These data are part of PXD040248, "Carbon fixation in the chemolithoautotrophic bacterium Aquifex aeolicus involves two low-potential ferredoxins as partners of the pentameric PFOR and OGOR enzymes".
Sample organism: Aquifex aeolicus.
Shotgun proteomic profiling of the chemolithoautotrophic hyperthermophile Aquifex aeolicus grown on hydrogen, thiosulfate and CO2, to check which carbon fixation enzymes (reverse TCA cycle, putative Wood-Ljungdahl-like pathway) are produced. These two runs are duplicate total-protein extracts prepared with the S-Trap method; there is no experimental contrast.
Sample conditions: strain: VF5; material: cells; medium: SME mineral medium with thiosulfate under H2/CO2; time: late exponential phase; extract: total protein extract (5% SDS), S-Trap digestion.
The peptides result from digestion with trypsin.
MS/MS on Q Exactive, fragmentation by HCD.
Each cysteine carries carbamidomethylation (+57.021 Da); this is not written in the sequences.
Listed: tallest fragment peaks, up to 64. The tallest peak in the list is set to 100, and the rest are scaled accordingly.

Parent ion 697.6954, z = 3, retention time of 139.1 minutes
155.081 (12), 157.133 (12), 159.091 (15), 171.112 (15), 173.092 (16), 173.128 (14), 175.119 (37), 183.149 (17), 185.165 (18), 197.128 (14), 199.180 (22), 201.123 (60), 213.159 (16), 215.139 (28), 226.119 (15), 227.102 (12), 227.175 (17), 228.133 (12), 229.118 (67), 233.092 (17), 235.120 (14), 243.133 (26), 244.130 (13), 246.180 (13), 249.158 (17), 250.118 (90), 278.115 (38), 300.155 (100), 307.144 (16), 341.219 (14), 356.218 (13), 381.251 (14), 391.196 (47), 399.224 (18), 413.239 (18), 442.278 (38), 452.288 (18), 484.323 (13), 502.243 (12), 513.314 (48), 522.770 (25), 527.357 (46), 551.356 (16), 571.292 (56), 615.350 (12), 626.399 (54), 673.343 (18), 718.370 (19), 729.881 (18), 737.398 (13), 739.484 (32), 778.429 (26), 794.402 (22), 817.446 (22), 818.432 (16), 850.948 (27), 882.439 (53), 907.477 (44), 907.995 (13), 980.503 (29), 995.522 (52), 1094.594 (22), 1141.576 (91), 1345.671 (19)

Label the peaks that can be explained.
m/z 175.119: y1
m/z 484.323: y4
m/z 778.429: y6
m/z 907.477: y7
m/z 522.770: y8++
m/z 1141.576: y9
m/z 571.292: y9++
m/z 1345.671: y11
m/z 673.343: y11++
m/z 729.881: y12++
m/z 794.402: y13++
m/z 850.948: y14++
m/z 278.115: b2
m/z 391.196: b3
m/z 980.503: y16-NH3++
m/z 250.118: a2
m/z 356.218: internal LLE
m/z 413.239: internal LELG

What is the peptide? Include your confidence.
{"NYLLELGFPHEYMPVLR": "99%"}
Probable second peptide in the scan: DLAVLGLEYLCK, 2+, precursor 697.37. Ions: b2 229.118, b3 300.155, y2 307.144, b4 399.224, y7 882.439, y8 995.522, y9 1094.594